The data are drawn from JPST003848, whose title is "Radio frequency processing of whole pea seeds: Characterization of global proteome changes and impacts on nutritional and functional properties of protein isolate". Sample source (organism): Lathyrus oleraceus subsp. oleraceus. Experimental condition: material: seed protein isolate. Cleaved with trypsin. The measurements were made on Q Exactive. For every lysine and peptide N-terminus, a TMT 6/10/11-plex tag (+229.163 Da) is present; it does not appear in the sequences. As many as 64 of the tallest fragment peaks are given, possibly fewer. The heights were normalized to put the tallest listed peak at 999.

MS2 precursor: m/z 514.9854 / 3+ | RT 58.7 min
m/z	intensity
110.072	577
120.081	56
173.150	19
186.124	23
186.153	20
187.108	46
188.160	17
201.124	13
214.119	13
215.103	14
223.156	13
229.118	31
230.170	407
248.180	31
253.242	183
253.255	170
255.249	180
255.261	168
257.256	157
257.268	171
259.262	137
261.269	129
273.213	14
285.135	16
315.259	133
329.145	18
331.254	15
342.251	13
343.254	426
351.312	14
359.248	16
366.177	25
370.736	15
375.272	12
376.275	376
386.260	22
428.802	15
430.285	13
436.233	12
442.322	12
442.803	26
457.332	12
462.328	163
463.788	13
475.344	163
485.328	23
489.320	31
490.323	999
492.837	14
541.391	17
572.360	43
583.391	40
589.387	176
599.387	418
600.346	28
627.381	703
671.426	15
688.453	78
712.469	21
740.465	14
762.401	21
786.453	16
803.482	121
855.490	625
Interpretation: LFHIDVNVK
Match confidence: almost certain
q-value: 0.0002
From protein: Protein disulfide-isomerase (KIW84_057702, A0A9D4X3V5)
Protein positions: 245-253
Protein's organism: Pisum sativum
Stretches of unproven order: none
Ion assignments:
110.072	577	immonium H
120.081	56	immonium F
173.150	19	n/a
186.124	23	int(VN-CO)
186.153	20	n/a
187.108	46	int(DV-CO)
188.160	17	n/a
201.124	13	int(ID-CO)
214.119	13	int(VN)
215.103	14	int(DV)
223.156	13	n/a
229.118	31	int(ID)
230.170	407	cleaved tag
248.180	31	n/a
253.242	183	n/a
253.255	170	n/a
255.249	180	n/a
255.261	168	n/a
257.256	157	n/a
257.268	171	n/a
259.262	137	n/a
261.269	129	n/a
273.213	14	n/a
285.135	16	int(FH)
315.259	133	a1
329.145	18	int(DVN)
331.254	15	n/a
342.251	13	n/a
343.254	426	b1
351.312	14	n/a
359.248	16	y1-NH3
366.177	25	int(HID)
370.736	15	b4^2
375.272	12	n/a
376.275	376	y1
386.260	22	n/a
428.802	15	n/a
430.285	13	n/a
436.233	12	n/a
442.322	12	n/a
442.803	26	n/a
457.332	12	y2-H2O
462.328	163	a2
463.788	13	n/a
475.344	163	y2
485.328	23	n/a
489.320	31	n/a
490.323	999	b2
492.837	14	n/a
541.391	17	n/a
572.360	43	y3-NH3
583.391	40	n/a
589.387	176	y3
599.387	418	a3
600.346	28	n/a
627.381	703	b3
671.426	15	y4-NH3
688.453	78	y4
712.469	21	a4
740.465	14	b4
762.401	21	n/a
786.453	16	y5-NH3
803.482	121	y5
855.490	625	b5